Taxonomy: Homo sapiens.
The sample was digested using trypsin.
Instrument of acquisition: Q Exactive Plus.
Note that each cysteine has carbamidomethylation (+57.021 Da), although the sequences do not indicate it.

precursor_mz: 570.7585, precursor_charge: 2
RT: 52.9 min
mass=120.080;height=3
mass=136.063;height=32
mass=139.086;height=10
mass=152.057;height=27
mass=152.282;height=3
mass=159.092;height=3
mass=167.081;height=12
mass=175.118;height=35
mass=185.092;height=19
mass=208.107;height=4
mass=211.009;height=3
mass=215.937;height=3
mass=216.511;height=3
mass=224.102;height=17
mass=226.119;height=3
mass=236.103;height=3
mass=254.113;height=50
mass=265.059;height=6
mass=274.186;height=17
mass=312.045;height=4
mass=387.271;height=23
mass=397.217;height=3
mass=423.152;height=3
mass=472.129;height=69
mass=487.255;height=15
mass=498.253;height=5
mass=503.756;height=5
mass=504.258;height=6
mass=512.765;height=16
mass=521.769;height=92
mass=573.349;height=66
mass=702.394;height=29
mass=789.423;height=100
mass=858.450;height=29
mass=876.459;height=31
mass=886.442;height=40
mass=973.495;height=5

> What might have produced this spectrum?
S(+79.97)PSSEWLVR (confidence 0.99)

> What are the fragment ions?
789.42: y(6), 521.77: precursor-H3PO4++, 573.35: y(4), 254.11: b(3)-H3PO4, 175.12: y(1), 876.46: y(7), 858.45: y(7)-H2O, 702.39: y(5), 387.27: y(3), 185.09: internal PS, 274.19: y(2), 487.26: y(8)++, 167.08: b(2)-H3PO4, 265.06: b(2), 973.50: y(8), 159.09: imm W

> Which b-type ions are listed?
b2.